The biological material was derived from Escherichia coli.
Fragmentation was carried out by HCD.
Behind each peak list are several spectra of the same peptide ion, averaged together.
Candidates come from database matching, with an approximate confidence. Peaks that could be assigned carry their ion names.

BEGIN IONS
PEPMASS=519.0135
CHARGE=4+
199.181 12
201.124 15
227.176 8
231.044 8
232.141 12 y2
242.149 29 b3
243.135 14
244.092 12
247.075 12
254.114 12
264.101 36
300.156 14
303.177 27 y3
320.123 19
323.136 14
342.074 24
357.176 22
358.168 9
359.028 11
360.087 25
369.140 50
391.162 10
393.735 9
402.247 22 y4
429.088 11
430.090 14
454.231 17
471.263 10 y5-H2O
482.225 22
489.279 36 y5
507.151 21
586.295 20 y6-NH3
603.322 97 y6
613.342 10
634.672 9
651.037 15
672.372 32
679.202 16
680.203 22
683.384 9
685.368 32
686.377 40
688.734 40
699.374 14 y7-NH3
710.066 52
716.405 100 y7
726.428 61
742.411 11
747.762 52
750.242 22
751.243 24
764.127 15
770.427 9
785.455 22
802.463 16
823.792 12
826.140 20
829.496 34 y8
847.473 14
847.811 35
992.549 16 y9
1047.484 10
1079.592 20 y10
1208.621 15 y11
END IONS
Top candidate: GIAFDTM[+15.9949]LESYILNSVAGR 99%
Chemical formula: C91H145N23O30S; Calculated monoisotopic mass: 2072.0248 Da; Intensity explained: 31%; Bond coverage: 11 of 18; From protein: DNA polymerase I (polA, P00582); Residues: 437-455